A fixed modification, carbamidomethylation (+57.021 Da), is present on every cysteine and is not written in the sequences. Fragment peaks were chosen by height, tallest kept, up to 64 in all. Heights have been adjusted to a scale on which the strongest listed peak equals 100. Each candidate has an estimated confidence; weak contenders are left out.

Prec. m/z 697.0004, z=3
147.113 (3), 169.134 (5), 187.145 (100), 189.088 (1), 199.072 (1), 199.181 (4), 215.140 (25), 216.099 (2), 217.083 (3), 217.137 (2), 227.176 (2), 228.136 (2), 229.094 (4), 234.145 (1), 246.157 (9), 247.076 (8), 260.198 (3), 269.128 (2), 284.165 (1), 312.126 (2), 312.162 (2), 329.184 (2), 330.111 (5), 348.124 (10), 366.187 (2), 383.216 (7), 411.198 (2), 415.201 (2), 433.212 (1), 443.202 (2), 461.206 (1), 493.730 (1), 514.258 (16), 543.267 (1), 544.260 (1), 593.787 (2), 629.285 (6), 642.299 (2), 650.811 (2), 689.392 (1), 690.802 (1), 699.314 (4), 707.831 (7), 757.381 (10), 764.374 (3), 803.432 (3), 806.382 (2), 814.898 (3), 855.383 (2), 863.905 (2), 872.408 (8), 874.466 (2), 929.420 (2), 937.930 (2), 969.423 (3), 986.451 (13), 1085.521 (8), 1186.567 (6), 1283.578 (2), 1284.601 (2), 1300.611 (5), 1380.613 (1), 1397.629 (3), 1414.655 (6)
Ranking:
1. TLMDTINNTVNDKDMHGR(me) (confidence 90%)
Modified residues: methylation on R18
Calculated mass: 2087.9728 Da
Precursor error: +3.1 ppm
Explained intensity: 88%
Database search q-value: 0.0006
Fragment annotation:
147.113 3 unknown
169.134 5 unknown
187.145 100 a_2
189.088 1 internal DT-CO
199.072 1 internal DT-H2O
199.181 4 unknown
215.140 25 b_2
216.099 2 internal NT
217.083 3 internal DT
217.137 2 unknown
227.176 2 unknown
228.136 2 internal IN
229.094 4 internal NN
234.145 1 unknown
246.157 9 y_2
247.076 8 internal MD
260.198 3 unknown
269.128 2 unknown
284.165 1 unknown
312.126 2 unknown
312.162 2 unknown
329.184 2 internal TIN
330.111 5 internal MDT-H2O
348.124 10 internal MDT
366.187 2 y_3-NH3
383.216 7 y_3
411.198 2 unknown
415.201 2 unknown
433.212 1 a_4
443.202 2 b_4-H2O
461.206 1 b_4
493.730 1 y_8++
514.258 16 y_4
543.267 1 y_9++
544.260 1 unknown
593.787 2 y_10++
629.285 6 y_5
642.299 2 y_11-NH3++
650.811 2 y_11++
689.392 1 unknown
690.802 1 unknown
699.314 4 y_12-NH3++
707.831 7 y_12++
757.381 10 y_6
764.374 3 y_13++
803.432 3 unknown
806.382 2 y_14-NH3++
814.898 3 y_14++
855.383 2 y_7-NH3
863.905 2 y_15-NH3++
872.408 8 y_7
874.466 2 unknown
929.420 2 y_16-NH3++
937.930 2 y_16++
969.423 3 y_8-NH3
986.451 13 y_8
1085.521 8 y_9
1186.567 6 y_10
1283.578 2 y_11-NH3
1284.601 2 unknown
1300.611 5 y_11
1380.613 1 unknown
1397.629 3 y_12-NH3
1414.655 6 y_12

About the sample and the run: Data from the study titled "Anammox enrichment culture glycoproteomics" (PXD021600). Species listed for the study: Candidatus Kuenenia stuttgartensis and Candidatus Brocadia sapporoensis. Conditions of this sample: material: enrichment culture biomass. Digest: trypsin. MS/MS on Q Exactive, fragmentation by HCD.